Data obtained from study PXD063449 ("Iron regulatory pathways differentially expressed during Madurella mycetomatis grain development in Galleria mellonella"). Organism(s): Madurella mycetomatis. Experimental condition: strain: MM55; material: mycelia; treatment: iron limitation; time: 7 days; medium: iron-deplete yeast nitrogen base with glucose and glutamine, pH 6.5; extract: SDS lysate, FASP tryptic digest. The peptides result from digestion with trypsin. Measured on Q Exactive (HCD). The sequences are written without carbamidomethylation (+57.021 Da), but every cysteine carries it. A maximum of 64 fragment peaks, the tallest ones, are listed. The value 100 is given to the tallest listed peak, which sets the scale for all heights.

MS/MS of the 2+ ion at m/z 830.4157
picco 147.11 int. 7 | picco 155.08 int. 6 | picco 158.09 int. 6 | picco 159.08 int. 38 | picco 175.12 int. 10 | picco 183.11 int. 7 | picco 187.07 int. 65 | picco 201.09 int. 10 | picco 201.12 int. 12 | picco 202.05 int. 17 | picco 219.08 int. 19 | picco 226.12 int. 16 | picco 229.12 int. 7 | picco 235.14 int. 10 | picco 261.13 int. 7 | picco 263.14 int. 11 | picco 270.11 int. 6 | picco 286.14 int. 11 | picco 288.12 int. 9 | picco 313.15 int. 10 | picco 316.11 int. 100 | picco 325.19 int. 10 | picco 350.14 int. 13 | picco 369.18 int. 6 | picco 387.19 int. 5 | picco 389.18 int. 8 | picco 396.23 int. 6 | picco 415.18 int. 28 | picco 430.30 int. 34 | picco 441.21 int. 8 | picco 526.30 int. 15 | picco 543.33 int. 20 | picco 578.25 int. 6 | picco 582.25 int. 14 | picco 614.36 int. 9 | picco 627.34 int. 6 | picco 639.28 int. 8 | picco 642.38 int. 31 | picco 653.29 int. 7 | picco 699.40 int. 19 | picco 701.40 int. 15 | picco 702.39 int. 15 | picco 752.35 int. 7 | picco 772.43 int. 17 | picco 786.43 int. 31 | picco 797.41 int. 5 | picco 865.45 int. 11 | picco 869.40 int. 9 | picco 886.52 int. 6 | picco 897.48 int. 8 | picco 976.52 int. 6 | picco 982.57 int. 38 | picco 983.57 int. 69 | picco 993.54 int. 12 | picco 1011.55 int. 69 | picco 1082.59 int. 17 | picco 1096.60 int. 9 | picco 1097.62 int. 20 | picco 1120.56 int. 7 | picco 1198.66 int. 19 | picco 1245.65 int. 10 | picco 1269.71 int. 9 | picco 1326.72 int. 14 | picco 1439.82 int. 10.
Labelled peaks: 147.11 -> y1, 430.30 -> y4, 642.38 -> y6, 699.40 -> y7, 786.43 -> y8, 1011.55 -> y10, 1082.59 -> y11, 1245.65 -> y12, 187.07 -> b2, 316.11 -> b3, 415.18 -> b4, 578.25 -> b5, 993.54 -> y10-H2O, 1326.72 -> y13-H2O, 159.08 -> a2, 288.12 -> a3, 387.19 -> a4, 155.08 -> int. GP, 201.09 -> int. AE, 201.12 -> int. EV-CO, 226.12 -> int. PQ, 229.12 -> int. EV, 235.14 -> int. VY-CO, 263.14 -> int. VY, 270.11 -> int. GPN[Deamidated], 286.14 -> int. N[Deamidated]GL, 313.15 -> int. PQS, 582.25 -> int. PQSGPN[Deamidated]
ID: DAEVYAPQSGPN[Deamidated]GLIK (almost certain)
Modifications: deamidation on N12
Precursor error: +1.0 ppm
Explained intensity: 57%
Source protein: Uricase (MMYC01_203318, A0A175W841)
Protein's organism: Madurella mycetomatis
Measured neutral mass: 1658.817 Da